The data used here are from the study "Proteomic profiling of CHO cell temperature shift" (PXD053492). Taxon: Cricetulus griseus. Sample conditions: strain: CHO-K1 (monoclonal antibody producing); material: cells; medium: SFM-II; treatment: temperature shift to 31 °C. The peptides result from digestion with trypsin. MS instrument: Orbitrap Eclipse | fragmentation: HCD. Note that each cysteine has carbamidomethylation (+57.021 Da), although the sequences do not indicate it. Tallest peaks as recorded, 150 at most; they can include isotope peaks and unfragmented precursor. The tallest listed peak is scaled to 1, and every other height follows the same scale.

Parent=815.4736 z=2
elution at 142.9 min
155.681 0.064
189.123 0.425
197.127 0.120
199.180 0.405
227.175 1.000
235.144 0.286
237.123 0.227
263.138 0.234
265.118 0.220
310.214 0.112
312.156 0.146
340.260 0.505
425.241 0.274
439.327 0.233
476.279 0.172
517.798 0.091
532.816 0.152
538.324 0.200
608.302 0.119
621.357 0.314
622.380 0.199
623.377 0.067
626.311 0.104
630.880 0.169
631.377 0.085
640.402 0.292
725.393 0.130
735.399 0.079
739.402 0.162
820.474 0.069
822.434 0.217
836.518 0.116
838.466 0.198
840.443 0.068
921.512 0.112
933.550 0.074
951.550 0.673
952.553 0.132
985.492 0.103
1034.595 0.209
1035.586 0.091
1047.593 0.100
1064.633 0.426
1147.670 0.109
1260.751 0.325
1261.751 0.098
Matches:
1. LLIVSNPVDILTYVA, leaning
2. ILIVSNPVDILTYVA, doubtful
These differ only by I and L, which have the same mass.
Observed mass: 1628.933 Da
Peak annotations under the best match: 189.12 y2, 197.13 int PV, 199.18 a2, 227.18 b2, 235.14 int YV-CO, 237.12 int TY-CO, 263.14 int YV, 265.12 int TY, 312.16 int PVD, 340.26 b3, 425.24 int PVDI, 439.33 b4, 538.32 int PVDIL, 640.40 b6, 836.52 b8, 951.55 b9, 952.55 b9 iso1, 1064.63 b10, 1260.75 b12-H2O, 1261.75 b12-H2O iso1